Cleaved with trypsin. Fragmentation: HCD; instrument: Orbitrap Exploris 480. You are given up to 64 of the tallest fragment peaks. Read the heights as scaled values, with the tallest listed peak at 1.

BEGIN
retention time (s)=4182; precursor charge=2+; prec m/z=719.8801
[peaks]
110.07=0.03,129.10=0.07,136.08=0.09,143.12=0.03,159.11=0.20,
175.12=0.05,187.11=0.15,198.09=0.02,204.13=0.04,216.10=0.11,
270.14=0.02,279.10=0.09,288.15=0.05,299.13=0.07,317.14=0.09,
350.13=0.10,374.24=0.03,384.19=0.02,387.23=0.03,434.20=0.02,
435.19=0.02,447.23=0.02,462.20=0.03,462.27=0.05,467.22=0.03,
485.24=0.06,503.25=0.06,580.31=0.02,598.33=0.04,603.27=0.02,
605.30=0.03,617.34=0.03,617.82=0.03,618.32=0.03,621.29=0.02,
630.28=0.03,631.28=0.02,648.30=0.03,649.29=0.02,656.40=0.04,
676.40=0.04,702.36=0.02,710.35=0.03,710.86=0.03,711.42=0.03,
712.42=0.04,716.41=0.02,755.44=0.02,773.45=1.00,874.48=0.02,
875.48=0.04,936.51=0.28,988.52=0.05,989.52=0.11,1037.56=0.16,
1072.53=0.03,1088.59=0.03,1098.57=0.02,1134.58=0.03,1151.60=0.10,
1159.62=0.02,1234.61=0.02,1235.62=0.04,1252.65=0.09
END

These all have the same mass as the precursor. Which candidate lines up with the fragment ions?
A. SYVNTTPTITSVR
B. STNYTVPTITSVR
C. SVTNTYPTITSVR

C.

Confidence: almost certain, 99%
Peak assignments:
- y1, 175.12
- y4, 462.27
- y6, 676.40
- y7, 773.45
- y7²⁺, 387.23
- y8, 936.51
- y9, 1037.56
- y10, 1151.60
- y11, 1252.65
- b2, 187.11
- b3, 288.15
- b5, 503.25
- y7-H2O, 755.44
- y10-NH3, 1134.58
- y11-NH3, 1235.62
- y11-H2O²⁺, 617.82
- y11-NH3²⁺, 618.32
- b3-H2O, 270.14
- b4-H2O, 384.19
- b5-H2O, 485.24
- b6-H2O, 648.30
- a2, 159.11
- int(TN-H2O), 198.09
- int(TN), 216.10
- int(TNT-H2O), 299.13
- int(TNT), 317.14
- Imm-Y, 136.08
Probably co-isolated: YDAVNYISHGIGK/2 at m/z 718.86, with y2 204.13, b2 279.10, b3 350.13, y4 374.24, y6 598.33, y7 711.42, y8 874.48, y9 988.52